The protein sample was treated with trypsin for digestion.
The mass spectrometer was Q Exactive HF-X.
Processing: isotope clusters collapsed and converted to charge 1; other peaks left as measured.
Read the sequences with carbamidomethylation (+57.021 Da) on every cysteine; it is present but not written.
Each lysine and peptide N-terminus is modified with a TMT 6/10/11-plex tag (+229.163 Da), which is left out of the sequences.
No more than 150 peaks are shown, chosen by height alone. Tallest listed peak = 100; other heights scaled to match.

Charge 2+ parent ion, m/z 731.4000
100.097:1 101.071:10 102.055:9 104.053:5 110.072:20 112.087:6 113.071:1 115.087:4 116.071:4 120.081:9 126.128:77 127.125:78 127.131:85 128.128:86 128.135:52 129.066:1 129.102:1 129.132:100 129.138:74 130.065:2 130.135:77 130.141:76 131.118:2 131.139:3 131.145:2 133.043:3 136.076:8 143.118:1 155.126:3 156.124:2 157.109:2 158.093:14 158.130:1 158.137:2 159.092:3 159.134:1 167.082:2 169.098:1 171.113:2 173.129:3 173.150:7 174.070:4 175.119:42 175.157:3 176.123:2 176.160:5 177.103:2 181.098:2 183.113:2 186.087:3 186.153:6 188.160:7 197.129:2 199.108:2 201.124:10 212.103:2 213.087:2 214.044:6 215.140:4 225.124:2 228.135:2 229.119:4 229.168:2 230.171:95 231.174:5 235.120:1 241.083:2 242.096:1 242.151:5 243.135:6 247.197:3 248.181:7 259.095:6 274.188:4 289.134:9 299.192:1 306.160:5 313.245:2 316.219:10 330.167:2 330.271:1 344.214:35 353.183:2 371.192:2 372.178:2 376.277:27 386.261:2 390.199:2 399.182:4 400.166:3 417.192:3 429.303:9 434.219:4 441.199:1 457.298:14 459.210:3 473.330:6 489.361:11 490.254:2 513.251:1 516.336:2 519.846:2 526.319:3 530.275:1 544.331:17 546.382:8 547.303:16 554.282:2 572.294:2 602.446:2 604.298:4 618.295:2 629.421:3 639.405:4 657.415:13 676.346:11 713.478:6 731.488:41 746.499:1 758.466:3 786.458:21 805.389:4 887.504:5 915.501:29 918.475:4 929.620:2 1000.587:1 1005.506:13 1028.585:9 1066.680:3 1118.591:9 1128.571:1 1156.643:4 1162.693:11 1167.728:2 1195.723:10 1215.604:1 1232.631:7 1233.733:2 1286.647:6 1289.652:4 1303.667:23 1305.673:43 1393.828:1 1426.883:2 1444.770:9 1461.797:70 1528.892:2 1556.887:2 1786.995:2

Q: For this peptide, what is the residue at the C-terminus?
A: The residue is arginine (R).

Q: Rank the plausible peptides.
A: NLSLEELQMR [99%]

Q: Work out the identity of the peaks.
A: tag reporter (129.13), cleaved tag (230.17), tag reporter (128.13), tag reporter (127.13), tag reporter (127.13), tag reporter (130.14), tag reporter (126.13), tag reporter (130.14), tag reporter (129.14), parent (1461.80), tag reporter (128.14), y1 (175.12), b1 (344.21), b6 (915.50), b5 (786.46), b3 (544.33), y4 (547.30), y1-NH3 (158.09), b2 (457.30), y8 (1005.51), b4 (657.42), y5 (676.35), a1 (316.22), imm(Q) (101.07), a2 (429.30), imm(E) (102.06), y9 (1118.59), y2-NH3 (289.13), b7 (1028.59), imm(R-NH3) (112.09), cleaved tag iso1 (231.17), y2 (306.16), imm(M) (104.05), a6 (887.50), b4-H2O (639.41), y3 (434.22), y7 (918.48), y6 (805.39), b8 (1156.64), int SLEE (459.21), y3-NH3 (417.19), tag reporter (131.14), a4 (629.42), a5 (758.47), b3-H2O (526.32), int LEE (372.18), a3 (516.34), tag reporter (131.15), int ELQ (371.19), int ELQ-H2O (353.18), y5-NH3++ (330.17), y1 iso1 (176.12), y1-H2O (157.11), y4-NH3 (530.28), a7 (1000.59)

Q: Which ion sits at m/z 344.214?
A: Identity of m/z 344.214: b1 - the first residue (N), charge 1+.